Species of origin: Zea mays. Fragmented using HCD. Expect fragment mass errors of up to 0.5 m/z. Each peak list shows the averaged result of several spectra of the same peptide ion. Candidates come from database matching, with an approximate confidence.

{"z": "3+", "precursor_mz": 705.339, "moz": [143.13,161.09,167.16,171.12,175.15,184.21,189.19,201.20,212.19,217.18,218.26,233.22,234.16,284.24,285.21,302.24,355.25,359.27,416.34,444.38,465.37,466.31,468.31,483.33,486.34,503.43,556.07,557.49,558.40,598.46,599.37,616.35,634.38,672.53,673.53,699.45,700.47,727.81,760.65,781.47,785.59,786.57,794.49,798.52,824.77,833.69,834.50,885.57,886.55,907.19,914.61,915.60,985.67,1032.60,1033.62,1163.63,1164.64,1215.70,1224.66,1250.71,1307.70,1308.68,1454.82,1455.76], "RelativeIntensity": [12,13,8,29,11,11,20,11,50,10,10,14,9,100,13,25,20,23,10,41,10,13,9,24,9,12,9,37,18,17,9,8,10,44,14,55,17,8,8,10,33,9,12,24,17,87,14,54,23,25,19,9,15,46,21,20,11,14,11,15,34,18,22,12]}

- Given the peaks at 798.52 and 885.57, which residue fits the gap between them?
  That is a gap of 87.05, so it matches serine (S) (residue mass 87.03).

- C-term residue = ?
  Lysine (K).

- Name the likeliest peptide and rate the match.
  1. STLFPNFGSMFSVTDQHAK, high

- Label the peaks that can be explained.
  {"a2": 161.09, "b2-H2O": 171.12, "b2": 189.19, "y2-NH3": 201.20, "y2": 218.26, "b3-H2O": 284.24, "b3": 302.24, "y3": 355.25, "y4-H2O": 465.37, "y4-NH3": 466.31, "y4": 483.33, "y15^3": 556.07, "y5": 598.46, "y5 isotope": 599.37, "y6": 699.45, "y6 isotope": 700.47, "y13^2": 727.81, "y7-NH3": 781.47, "y7": 798.52, "y15^2": 833.69, "y8": 885.57, "y8 isotope": 886.55, "y16^2": 907.19, "y9": 1032.60, "y9 isotope": 1033.62, "y10": 1163.63, "y10 isotope": 1164.64, "y11": 1250.71, "y12": 1307.70, "y12 isotope": 1308.68, "y13": 1454.82, "y13 isotope": 1455.76}